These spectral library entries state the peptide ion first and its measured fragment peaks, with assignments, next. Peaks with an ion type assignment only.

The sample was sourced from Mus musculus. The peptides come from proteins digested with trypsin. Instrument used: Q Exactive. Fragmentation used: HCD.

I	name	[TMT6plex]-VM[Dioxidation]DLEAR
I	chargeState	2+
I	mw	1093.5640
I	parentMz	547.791
1. 102.056 [0.072] [imm. E]
2. 112.087 [0.089] [imm. R-NH3]
3. 158.093 [0.198] [y1-NH3]
4. 175.119 [0.576] [y1]
5. 229.130 [0.158] [y2-NH3]
6. 230.171 [0.878] [tag ion]
7. 246.156 [1.000] [y2]
8. 301.244 [0.115] [a1]
9. 329.238 [0.116] [b1]
10. 488.284 [0.236] [y4]
11. 492.269 [0.075] [b2]
12. 607.297 [0.631] [b3]
13. 720.380 [0.172] [b4]
14. 821.426 [0.111] [a5]
15. 849.422 [0.195] [b5]
Probability correct: 0.90

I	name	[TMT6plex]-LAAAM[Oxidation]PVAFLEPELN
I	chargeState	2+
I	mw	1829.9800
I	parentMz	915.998
1. 102.055 [0.126] [imm. E]
2. 120.081 [0.544] [imm. F]
3. 133.061 [0.529] [y1]
4. 229.118 [0.190] [y2-NH3]
5. 230.170 [0.318] [tag ion]
6. 246.145 [0.794] [y2]
7. 268.166 [0.244] [int. PVA]
8. 315.259 [0.069] [a1]
9. 340.186 [0.842] [int. LEP]
10. 343.254 [0.159] [b1]
11. 414.291 [0.199] [b2]
12. 415.232 [0.029] [int. PVAF]
13. 454.229 [0.029] [y4-H2O]
14. 455.213 [0.327] [y4-NH3]
15. 457.333 [0.029] [a3]
16. 472.240 [0.678] [y4]
17. 485.328 [0.358] [b3]
18. 556.365 [0.659] [b4]
19. 639.403 [0.394] [b5-CH4SO]
20. 703.400 [1.000] [b5]
21. 835.523 [0.101] [b7-CH4SO]
22. 899.518 [0.078] [b7]
23. 906.561 [0.101] [b8-CH4SO]
24. 970.556 [0.186] [b8]
25. 1053.627 [0.028] [b9-CH4SO]
26. 1054.631 [0.029] [b9-CH4SO 13C]
27. 1117.634 [0.029] [b9]
Probability correct: 0.99

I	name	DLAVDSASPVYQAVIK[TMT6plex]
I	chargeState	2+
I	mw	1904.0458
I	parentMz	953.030
1. 136.076 [0.068] [imm. Y]
2. 141.066 [0.026] [int. SA-H2O]
3. 143.118 [0.115] [int. AV-CO]
4. 159.076 [0.054] [int. SA]
5. 169.133 [0.158] [int. PV-CO]
6. 171.113 [0.106] [int. AV]
7. 185.056 [0.045] [int. DS-H2O]
8. 185.128 [0.053] [int. LA]
9. 197.128 [0.114] [int. PV]
10. 201.123 [0.692] [a2]
11. 203.066 [0.060] [int. DS]
12. 215.103 [0.043] [int. VD]
13. 229.118 [1.000] [b2]
14. 230.170 [0.202] [tag ion]
15. 256.093 [0.098] [int. DSA-H2O]
16. 266.149 [0.028] [int. SPV-H2O]
17. 274.103 [0.070] [int. DSA]
18. 284.160 [0.031] [int. SPV]
19. 286.140 [0.085] [int. AVD]
20. 292.129 [0.062] [int. YQ]
21. 299.172 [0.028] [int. QAV]
22. 300.155 [0.594] [b3]
23. 359.250 [0.026] [y1-NH3]
24. 360.192 [0.032] [int. PVY]
25. 361.135 [0.034] [int. DSAS]
26. 363.166 [0.041] [int. YQA]
27. 376.275 [0.639] [y1]
28. 399.224 [0.046] [b4]
29. 488.249 [0.039] [int. PVYQ]
30. 489.360 [0.473] [y2]
31. 559.287 [0.056] [int. PVYQA]
32. 588.427 [0.192] [y3]
33. 658.355 [0.034] [int. PVYQAV]
34. 659.465 [0.214] [y4]
35. 770.501 [0.030] [y5-NH3]
36. 787.521 [0.070] [y5]
37. 950.587 [0.094] [y6]
38. 1146.709 [0.080] [y8]
Probability correct: 0.99

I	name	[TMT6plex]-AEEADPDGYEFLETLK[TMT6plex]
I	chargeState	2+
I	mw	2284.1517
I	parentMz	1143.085
1. 120.081 [0.043] [imm. F]
2. 136.076 [0.088] [imm. Y]
3. 213.087 [0.034] [int. DP]
4. 230.170 [0.631] [tag ion]
5. 243.133 [0.011] [int. LE]
6. 270.108 [0.048] [int. PDG]
7. 273.213 [0.135] [a1]
8. 301.207 [0.218] [b1]
9. 376.276 [0.358] [y1]
10. 402.255 [0.097] [a2]
11. 430.250 [0.310] [b2]
12. 489.360 [0.111] [y2]
13. 531.298 [0.160] [a3]
14. 559.292 [0.368] [b3]
15. 562.214 [0.031] [int. PDGYE]
16. 590.407 [0.201] [y3]
17. 602.334 [0.032] [a4]
18. 630.330 [0.173] [b4]
19. 709.282 [0.016] [int. PDGYEF]
20. 719.451 [0.125] [y4]
21. 727.344 [0.037] [b5-H2O]
22. 745.356 [1.000] [b5]
23. 832.538 [0.037] [y5]
24. 957.437 [0.154] [b7]
25. 979.602 [0.060] [y6]
26. 1014.458 [0.060] [b8]
27. 1108.645 [0.030] [y7]
28. 1134.572 [0.017] [p-NH3^2+]
29. 1177.529 [0.011] [b9]
30. 1306.557 [0.017] [b10]
31. 1328.727 [0.079] [y9]
32. 1329.735 [0.080] [y9 13C]
33. 1522.798 [0.018] [y11-H2O]
34. 1540.804 [0.083] [y11]
Probability correct: 0.99

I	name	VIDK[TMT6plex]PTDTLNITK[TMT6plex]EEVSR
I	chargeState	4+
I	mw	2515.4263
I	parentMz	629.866
1. 102.056 [0.081] [imm. E]
2. 158.093 [0.027] [y1-NH3]
3. 175.119 [0.105] [y1]
4. 185.165 [0.393] [a2]
5. 213.160 [0.088] [b2]
6. 230.171 [1.000] [tag ion]
7. 296.124 [0.040] [int. PTD-H2O]
8. 314.135 [0.052] [int. PTD]
9. 361.220 [0.057] [y3]
10. 490.263 [0.034] [y4]
11. 539.311 [0.072] [y7^2+]
12. 586.378 [0.090] [int. IDK[TMT6plex]]
13. 595.852 [0.064] [y8^2+]
14. 644.359 [0.026] [y9-NH3^2+]
15. 652.874 [0.136] [y9^2+]
16. 671.395 [0.034] [int. DK[TMT6plex]PT]
17. 685.446 [0.080] [b4]
18. 709.417 [0.049] [y10^2+]
19. 730.424 [0.053] [y15^3+]
20. 759.939 [0.110] [y11^2+]
21. 817.454 [0.060] [y12^2+]
22. 867.976 [0.065] [y13^2+]
23. 916.506 [0.062] [y14^2+]
24. 1077.610 [0.033] [y7]
Probability correct: 0.99